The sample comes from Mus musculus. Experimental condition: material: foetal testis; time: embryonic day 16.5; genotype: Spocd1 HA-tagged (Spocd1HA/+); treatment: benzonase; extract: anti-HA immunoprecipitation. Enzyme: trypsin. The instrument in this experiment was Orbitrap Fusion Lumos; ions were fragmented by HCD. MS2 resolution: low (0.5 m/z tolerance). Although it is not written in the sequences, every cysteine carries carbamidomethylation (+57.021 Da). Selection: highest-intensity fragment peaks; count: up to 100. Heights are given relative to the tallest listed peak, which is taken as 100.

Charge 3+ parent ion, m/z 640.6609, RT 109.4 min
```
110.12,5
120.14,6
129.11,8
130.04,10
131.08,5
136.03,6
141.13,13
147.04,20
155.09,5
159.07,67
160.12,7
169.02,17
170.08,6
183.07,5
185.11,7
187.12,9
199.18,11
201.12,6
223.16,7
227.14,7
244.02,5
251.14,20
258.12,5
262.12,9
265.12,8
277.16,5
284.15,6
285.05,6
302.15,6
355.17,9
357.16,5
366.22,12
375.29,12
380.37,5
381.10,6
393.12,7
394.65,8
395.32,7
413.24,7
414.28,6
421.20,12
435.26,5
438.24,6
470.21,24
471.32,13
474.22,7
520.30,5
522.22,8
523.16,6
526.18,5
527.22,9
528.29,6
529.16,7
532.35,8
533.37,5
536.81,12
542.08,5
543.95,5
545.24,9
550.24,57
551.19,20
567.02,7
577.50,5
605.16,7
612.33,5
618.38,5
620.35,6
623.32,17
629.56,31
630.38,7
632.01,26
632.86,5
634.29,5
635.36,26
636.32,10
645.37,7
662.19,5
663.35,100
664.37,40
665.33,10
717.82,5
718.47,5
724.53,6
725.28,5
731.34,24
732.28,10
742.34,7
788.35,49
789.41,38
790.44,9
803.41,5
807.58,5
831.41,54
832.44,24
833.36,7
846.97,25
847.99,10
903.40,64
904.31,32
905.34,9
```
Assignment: HLGLEIPAWDGPCVLDK
Probability: 0.99
Not ruled out: none
Elemental formula: C87H134N22O25S; Matched intensity: 54%; Organism: Mus musculus; Neutral mass: 1918.961 Da; Stretches of unproven order: H1-L2, G3-L4, P7-A8
Fragment ions: y1-H2O+ 129.11, y1-NH3+ 130.04, y1+ 147.04, imm. W 159.07, b2+ 251.14, y2+ 262.12, y6++ 366.22, y3+ 375.29, y7++ 394.65, b4+ 421.20, y4+ 474.22, y9++ 545.24, b5+ 550.24, b5+ M+1 551.19, y11++ 629.56, y5+ 634.29, b6-H2O+ 645.37, b6+ 663.35, b6+ M+1 664.37, y6+ 731.34, y6+ M+1 732.28, y7+ 788.35, b8+ 831.41, b8+ M+1 832.44, y8+ 903.40, y8+ M+1 904.31